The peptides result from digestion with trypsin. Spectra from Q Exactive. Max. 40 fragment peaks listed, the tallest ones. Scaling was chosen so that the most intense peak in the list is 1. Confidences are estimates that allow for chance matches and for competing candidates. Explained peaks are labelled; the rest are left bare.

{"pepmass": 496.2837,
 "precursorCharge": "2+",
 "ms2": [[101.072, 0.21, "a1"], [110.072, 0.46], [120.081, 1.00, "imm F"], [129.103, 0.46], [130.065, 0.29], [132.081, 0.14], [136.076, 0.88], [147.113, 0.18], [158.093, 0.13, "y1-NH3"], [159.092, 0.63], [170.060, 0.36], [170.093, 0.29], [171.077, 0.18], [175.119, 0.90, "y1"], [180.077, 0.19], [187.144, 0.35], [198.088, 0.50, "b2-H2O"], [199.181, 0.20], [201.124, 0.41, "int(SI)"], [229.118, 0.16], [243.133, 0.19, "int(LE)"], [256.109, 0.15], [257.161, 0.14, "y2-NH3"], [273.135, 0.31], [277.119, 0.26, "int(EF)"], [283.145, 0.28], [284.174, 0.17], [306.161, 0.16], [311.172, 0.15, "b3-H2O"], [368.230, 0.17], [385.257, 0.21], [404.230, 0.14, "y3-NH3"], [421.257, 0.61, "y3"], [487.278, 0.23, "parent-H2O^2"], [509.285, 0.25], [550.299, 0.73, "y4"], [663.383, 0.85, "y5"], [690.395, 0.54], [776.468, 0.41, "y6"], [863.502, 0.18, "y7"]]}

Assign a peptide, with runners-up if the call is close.
QSILEFVR (0.99)

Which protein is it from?
Retinol dehydrogenase 12 (NCU09579, Q7S4M1), residues 41 to 48.

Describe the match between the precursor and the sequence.
The error is +3.0 ppm relative to the theoretical m/z of 496.2822.

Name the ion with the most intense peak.
m/z 120.081: imm F, the immonium ion of phenylalanine.

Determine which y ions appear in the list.
y1, y3, y4, y5, y6 and y7.